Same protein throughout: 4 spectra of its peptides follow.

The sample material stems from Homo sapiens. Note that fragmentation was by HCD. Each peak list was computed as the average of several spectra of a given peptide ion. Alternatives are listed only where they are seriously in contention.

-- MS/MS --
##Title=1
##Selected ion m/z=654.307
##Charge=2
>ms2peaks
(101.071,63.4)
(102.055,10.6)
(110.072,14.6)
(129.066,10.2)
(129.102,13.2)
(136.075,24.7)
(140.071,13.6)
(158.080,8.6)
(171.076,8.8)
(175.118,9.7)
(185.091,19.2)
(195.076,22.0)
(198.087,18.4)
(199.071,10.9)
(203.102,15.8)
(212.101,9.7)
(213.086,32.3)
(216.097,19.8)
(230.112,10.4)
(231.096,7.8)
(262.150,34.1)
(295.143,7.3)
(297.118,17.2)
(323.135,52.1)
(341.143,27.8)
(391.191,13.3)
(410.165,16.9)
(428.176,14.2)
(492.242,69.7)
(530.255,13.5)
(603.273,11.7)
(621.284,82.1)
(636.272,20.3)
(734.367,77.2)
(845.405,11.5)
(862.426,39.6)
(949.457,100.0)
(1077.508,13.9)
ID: ETQSQLETERS, 0.99
Explained peaks: immonium Q 101.071 | a1 102.055 | int. QS-H2O 198.087 | a2 203.102 | int. TQ-H2O 212.101 | b2-H2O 213.086 | int. QS 216.097 | int. TQ 230.112 | b2 231.096 | y2 262.150 | b3-H2O 341.143 | y3 391.191 | b4-H2O 428.176 | y4 492.242 | y9-H2O++ 530.255 | y5-H2O 603.273 | y5 621.284 | y6 734.367 | y7-NH3 845.405 | y7 862.426 | y8 949.457 | y9 1077.508

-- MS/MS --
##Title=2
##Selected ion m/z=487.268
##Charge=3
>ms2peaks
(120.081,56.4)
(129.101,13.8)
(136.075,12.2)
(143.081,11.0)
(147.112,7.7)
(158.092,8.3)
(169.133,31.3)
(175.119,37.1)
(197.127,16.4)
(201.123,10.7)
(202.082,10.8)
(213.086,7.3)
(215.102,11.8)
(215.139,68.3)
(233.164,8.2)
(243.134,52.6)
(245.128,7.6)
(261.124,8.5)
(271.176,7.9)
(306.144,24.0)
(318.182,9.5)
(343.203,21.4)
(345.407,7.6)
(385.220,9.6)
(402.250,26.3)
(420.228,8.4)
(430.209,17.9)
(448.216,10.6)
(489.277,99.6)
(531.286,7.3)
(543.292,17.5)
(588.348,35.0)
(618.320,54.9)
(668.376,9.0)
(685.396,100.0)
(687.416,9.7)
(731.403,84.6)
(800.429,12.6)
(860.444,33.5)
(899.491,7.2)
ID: AATGFIVDPVSNLR, 0.99
Explained peaks: immonium F 120.081 | b2 143.081 | y1-NH3 158.092 | int. PV-CO 169.133 | y1 175.119 | int. PV 197.127 | int. SN 202.082 | int. DP 213.086 | int. VD 215.102 | y2-NH3 271.176 | int. TGF 306.144 | int. GFI 318.182 | y6++ 343.203 | y3-NH3 385.220 | y3 402.250 | a5 420.228 | b5-H2O 430.209 | b5 448.216 | y4 489.277 | b6-H2O 543.292 | y5 588.348 | y6-NH3 668.376 | y6 685.396 | y7 800.429 | y8 899.491

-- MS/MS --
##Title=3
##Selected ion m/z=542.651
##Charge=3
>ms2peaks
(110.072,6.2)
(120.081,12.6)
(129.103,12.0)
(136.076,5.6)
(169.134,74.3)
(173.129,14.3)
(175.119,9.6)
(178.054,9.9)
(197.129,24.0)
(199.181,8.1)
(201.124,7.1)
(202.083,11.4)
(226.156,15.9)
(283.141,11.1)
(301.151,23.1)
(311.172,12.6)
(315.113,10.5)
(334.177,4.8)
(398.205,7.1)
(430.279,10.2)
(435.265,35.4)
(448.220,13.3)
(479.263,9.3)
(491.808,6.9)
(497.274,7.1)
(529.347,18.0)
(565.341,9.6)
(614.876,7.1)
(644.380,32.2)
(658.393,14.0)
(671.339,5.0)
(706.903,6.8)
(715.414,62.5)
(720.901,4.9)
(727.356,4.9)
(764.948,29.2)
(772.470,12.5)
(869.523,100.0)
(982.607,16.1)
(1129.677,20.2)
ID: PVNSVFLPKDVALAR, 0.99
Explained peaks: immonium F 120.081 | a2 169.134 | y1 175.119 | b2 197.129 | int. NS 202.083 | int. PK 226.156 | int. VNS-H2O 283.141 | int. VNS 301.151 | b3 311.172 | int. SVF 334.177 | b4 398.205 | y4 430.279 | y8++ 435.265 | int. NSVF 448.220 | b5-H2O 479.263 | b5 497.274 | y5 529.347 | y10++ 565.341 | y11++ 614.876 | y6 644.380 | y12++ 658.393 | y13-NH3++ 706.903 | y13++ 715.414 | y14++ 764.948 | y7 772.470 | y8 869.523 | y10 1129.677

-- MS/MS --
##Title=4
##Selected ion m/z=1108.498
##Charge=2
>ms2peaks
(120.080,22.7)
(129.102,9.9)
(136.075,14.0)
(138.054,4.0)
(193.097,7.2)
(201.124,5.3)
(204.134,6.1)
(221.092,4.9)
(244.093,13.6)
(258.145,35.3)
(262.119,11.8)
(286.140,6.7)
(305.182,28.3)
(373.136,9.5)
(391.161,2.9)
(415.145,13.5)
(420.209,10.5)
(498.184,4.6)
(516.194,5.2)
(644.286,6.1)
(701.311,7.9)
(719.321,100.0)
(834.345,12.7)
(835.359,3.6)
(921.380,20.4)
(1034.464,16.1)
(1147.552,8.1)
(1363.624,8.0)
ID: GYFNEELSEILSDPSDDTKG, 0.99
Explained peaks: immonium F 120.080 | immonium Y 136.075 | a2 193.097 | int. LS 201.124 | y2 204.134 | b2 221.092 | int. NE 244.093 | int. FN 262.119 | y3 305.182 | int. NEE 373.136 | int. FNE 391.161 | int. DPSD 415.145 | y4 420.209 | int. PSDDT 516.194 | int. PSDDTK 644.286 | y7-H2O 701.311 | y7 719.321 | y8 834.345 | b7-H2O 835.359 | y9 921.380 | y10 1034.464 | y11 1147.552 | y13 1363.624

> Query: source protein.
Desmoplakin (DSP, P15924).